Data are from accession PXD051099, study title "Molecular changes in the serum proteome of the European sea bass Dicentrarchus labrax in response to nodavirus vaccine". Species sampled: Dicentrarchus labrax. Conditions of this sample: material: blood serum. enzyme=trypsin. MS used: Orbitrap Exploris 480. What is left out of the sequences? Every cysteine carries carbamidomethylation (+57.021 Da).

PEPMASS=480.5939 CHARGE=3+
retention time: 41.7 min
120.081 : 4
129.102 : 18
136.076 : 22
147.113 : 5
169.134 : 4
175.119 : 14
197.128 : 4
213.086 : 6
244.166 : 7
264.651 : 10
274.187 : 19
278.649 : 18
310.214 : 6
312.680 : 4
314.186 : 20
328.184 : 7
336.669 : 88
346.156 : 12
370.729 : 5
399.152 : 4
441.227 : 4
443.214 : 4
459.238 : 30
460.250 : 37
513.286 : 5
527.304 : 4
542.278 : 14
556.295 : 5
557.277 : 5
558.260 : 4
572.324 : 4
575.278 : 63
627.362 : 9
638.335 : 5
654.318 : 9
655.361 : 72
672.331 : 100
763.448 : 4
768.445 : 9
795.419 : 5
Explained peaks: 175.119 y1 | 274.187 y2 | 460.250 y4 | 575.278 y5 | 672.331 y6 | 336.669 y6++ | 346.156 b3 | 459.238 b4 | 556.295 b5 | 278.649 b5++ | 655.361 b6 | 328.184 b6++ | 768.445 b7 | 654.318 y6-H2O | 441.227 b4-H2O | 638.335 b6-NH3 | 627.362 a6 | 169.134 internal-PV-CO | 197.128 internal-PV | 213.086 internal-PN[Deamidated] | 310.214 internal-IPV | 399.152 internal-PN[Deamidated]GE
Hits: {"CGKIPVIPN[Deamidated]GEVR": "secure"}
Formula: C62H106N18O19S; Theoretical neutral mass: 1438.7602 Da; Precursor mass error: -0.3 ppm; Intensity explained: 78%; Bond coverage: 9 of 12; From protein: Sushi domain-containing protein (A0A8C4NNZ1); Location: 613-625; Residues the ladder does not order: C1-K3, G10-E11